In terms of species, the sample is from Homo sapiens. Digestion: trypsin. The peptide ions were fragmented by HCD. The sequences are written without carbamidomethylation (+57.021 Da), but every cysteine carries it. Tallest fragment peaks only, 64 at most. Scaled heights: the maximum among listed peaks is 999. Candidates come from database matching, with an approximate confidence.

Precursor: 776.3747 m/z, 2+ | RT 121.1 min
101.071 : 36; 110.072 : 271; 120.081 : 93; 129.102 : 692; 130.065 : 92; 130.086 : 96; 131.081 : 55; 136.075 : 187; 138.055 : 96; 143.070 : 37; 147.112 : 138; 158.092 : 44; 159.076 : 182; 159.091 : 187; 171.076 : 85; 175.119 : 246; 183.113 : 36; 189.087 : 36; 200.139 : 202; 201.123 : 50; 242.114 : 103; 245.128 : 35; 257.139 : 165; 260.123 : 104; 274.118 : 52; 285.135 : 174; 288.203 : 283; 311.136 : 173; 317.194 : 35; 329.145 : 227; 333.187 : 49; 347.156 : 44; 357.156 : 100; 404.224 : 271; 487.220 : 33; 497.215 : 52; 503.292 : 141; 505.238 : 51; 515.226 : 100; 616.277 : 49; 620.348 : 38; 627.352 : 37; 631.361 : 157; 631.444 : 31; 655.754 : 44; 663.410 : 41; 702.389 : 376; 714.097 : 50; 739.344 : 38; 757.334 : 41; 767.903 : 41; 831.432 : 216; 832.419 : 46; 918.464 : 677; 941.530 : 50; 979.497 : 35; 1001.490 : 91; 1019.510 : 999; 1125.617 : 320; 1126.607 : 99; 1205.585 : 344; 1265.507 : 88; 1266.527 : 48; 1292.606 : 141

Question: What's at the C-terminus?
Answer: R = arginine.

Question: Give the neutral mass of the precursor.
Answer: 1550.735 Da. Working: subtract the proton mass 1.00728 from the m/z, then multiply by 2.

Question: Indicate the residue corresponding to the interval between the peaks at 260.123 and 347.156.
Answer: They sit 87.033 apart, and that matches serine (S) (residue mass 87.032).

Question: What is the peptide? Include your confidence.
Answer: {"SATSWTSEAQVSAAR": "99%"}

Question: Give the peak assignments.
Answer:
175.119: y1+
317.194: y3+
404.224: y4+
503.292: y5+
702.389: y7+
831.432: y8+
918.464: y9+
1019.510: y10+
1205.585: y11+
159.076: b2+
260.123: b3+
347.156: b4+
158.092: y1-NH3+
1001.490: y10-H2O+
242.114: b3-H2O+
329.145: b4-H2O+
515.226: b5-H2O+
616.277: b6-H2O+
131.081: a2+
171.076: int(TS-H2O)
189.087: int(TS)
274.118: int(SW)
101.071: Imm-Q
159.091: Imm-W

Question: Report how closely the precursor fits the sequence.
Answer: The theoretical m/z is 776.3735, which gives an error of +1.5 ppm.